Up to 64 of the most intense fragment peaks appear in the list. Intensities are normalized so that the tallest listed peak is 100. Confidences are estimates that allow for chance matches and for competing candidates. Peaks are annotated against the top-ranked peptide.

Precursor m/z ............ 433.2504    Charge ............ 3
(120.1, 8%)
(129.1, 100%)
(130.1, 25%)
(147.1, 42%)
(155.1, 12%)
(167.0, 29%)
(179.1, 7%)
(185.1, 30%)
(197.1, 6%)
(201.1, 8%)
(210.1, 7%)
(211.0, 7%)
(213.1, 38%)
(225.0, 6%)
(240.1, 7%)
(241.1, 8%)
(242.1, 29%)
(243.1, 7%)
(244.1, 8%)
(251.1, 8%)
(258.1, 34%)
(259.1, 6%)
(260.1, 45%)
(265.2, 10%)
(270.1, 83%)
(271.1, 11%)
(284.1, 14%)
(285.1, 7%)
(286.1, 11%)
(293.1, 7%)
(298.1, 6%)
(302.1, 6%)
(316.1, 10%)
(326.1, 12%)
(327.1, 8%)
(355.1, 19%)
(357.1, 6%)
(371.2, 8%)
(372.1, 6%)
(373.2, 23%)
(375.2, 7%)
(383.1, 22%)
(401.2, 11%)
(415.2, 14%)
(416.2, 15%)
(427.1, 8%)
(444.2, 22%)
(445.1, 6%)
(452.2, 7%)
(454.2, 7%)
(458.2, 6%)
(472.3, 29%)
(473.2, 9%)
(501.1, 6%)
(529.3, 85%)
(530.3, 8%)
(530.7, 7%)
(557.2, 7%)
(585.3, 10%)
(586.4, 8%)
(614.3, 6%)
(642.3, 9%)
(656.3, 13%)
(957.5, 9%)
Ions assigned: y1 +K at 147.1 | y2 +L at 260.1 | y3 +D at 375.2 | y4 +P at 472.3 | y5 +L at 585.3 | y5++ at 293.1 | y6 +A at 656.3 | b2 +[Carbamidomethyl]-VL at 270.1 | b5 +KED at 642.3 | y4-H2O at 454.2 | y5-H2O++ at 284.1 | a1 or y1-H2O at 129.1 | a2 or y2-H2O at 242.1 | y4 isotope at 473.2
Peptide call: [Carbamidomethyl]-VLKEDALPDLK
Certainty: 35%
Alternative assignments: VLKEDALPD[Carbamidomethyl]LK 20%; VLKED[Carbamidomethyl]ALPDLK 10%; another sequence or form 35%
The peaks do not settle the modification site.
Observed mass: 1296.729 Da

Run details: Peptides were produced with trypsin as the protease. The spectra were recorded with HCD fragmentation. Expect fragment mass errors of up to 0.5 m/z.